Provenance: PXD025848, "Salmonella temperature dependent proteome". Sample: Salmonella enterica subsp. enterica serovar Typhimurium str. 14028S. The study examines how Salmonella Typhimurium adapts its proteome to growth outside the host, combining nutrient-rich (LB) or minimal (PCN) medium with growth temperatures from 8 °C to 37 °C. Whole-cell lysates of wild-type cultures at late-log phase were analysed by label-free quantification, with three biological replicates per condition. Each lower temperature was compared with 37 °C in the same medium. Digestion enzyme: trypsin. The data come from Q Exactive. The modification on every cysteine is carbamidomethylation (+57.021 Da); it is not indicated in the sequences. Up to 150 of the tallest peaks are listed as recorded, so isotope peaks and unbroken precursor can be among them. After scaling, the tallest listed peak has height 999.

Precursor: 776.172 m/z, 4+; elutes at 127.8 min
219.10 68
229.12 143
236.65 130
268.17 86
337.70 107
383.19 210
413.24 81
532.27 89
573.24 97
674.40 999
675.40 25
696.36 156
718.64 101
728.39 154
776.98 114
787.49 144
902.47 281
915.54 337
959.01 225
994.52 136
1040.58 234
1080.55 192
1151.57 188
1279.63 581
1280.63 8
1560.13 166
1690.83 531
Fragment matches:
674.40: y6
1279.63: b12
915.54: y8
383.19: int(PVAD)
1151.57: b11
787.49: y7
337.70: y6²⁺
268.17: int(PVA)
413.24: int(VVDV)
675.40: y6 iso1
1280.63: b12 iso1
Hits:
1. VITDVHEASQAQPVADVVDVIQLPAFLAR (confidence 60%)
2. something else (confidence 40%)
Measured neutral mass: 3100.659 Da